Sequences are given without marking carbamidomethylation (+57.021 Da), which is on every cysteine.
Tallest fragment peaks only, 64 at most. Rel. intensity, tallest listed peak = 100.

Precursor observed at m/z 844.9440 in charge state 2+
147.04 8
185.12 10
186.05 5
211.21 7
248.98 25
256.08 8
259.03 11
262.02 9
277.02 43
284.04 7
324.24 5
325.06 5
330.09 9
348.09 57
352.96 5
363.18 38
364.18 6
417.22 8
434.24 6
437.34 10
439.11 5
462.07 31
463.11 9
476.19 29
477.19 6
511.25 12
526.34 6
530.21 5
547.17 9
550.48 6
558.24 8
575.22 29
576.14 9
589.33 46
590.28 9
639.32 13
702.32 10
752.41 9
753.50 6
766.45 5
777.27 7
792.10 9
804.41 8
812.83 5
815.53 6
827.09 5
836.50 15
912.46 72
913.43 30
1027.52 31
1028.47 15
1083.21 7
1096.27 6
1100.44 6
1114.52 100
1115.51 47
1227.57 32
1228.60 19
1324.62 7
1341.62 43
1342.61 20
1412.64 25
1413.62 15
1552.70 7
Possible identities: {"M(ox)EANLSDPLILITDK": "99%"}
PTMs: oxidation on M1
Molecular formula: C73H125N17O26S
Monoisotopic mass: 1687.8702 Da
Mass error: +1.9 ppm
Share of listed intensity explained: 81%
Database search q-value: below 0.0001
Organism: Filifactor alocis
Residues the ladder does not order: M1-E2
Peak assignments: y1 at 147.04; a2 at 248.98; b2-H2O at 259.03; y2 at 262.02; b2 at 277.02; b3-H2O at 330.09; b3 at 348.09; y3 at 363.18; y3 iso1 at 364.18; b4 at 462.07; b4 iso1 at 463.11; y4 at 476.19; y4 iso1 at 477.19; a5 at 547.17; b5-NH3 at 558.24; b5 at 575.22; b5 iso1 at 576.14; y5 at 589.33; y5 iso1 at 590.28; y6 at 702.32; b7 at 777.27; y7 at 815.53; y8 at 912.46; y8 iso1 at 913.43; y9 at 1027.52; y9 iso1 at 1028.47; b10 at 1100.44; y10 at 1114.52; y10 iso1 at 1115.51; y11 at 1227.57; y11 iso1 at 1228.60; y12-NH3 at 1324.62; y12 at 1341.62; y12 iso1 at 1342.61; y13 at 1412.64; y13 iso1 at 1413.62

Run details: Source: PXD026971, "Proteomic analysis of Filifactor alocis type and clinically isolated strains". Sample species: Filifactor alocis. The sample: material: cells; medium: fastidious anaerobe agar; time: 3 days; extract: tryptic digest (PreOmics iST). Enzymatic digestion was performed using trypsin. Instrument and fragmentation method: Orbitrap Fusion, HCD. Fragment masses are of low resolution, good to about 0.5 m/z.